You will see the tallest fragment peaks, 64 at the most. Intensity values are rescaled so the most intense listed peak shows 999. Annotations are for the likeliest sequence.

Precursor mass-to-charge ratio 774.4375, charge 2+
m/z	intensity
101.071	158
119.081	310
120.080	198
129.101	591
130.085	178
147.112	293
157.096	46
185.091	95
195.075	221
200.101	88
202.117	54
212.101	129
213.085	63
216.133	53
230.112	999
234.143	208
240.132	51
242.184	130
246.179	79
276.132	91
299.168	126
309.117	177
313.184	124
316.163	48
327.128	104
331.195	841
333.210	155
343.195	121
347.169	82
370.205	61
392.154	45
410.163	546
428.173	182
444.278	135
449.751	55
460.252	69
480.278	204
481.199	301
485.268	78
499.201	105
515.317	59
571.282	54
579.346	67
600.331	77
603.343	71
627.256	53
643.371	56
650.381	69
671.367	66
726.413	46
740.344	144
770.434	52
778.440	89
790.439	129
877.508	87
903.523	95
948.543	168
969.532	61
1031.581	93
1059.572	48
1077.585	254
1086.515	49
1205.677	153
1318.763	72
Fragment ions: {"imm. Q": 101.071, "imm. F": 120.080, "y1-H2O": 129.101, "y1-NH3": 130.085, "y1": 147.112, "QA internal": 200.101, "a2": 202.117, "b2-H2O": 212.101, "b2-NH3": 213.085, "b2": 230.112, "IK internal": 242.184, "y2": 246.179, "AVQ internal": 299.168, "y3": 333.210, "b3": 343.195, "AVQA internal": 370.205, "b8++": 449.751, "y4": 480.278, "b9++": 485.268, "y5": 579.346, "b5": 600.331, "y11++": 603.343, "a6": 643.371, "y6": 650.381, "b6": 671.367, "b7": 770.434, "y7": 778.440, "y8": 877.508, "y9": 948.543, "b9": 969.532, "y10-H2O": 1059.572, "y10": 1077.585, "y11": 1205.677, "y12": 1318.763}
Peptide candidates:
  TQIKEAVQAVFSVK | 99%
Modifications: none; Chemical formula: C70H118N18O21; Matched intensity: 53%; Cleavages seen: 12 of 13; Protein: Large ribosomal subunit protein uL23 (rplW, Q9L0D8); Organism: Streptomyces coelicolor; Measured neutral mass: 1546.860 Da

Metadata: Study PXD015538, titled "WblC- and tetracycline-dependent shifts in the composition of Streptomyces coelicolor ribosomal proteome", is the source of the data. The sample was sourced from Streptomyces coelicolor A3(2). Recorded for this sample: strain: A3(2); material: 70S ribosome fraction; genotype: wild type; treatment: untreated. Proteins were proteolysed with trypsin. Fragmentation was carried out by HCD, with Q Exactive as the instrument.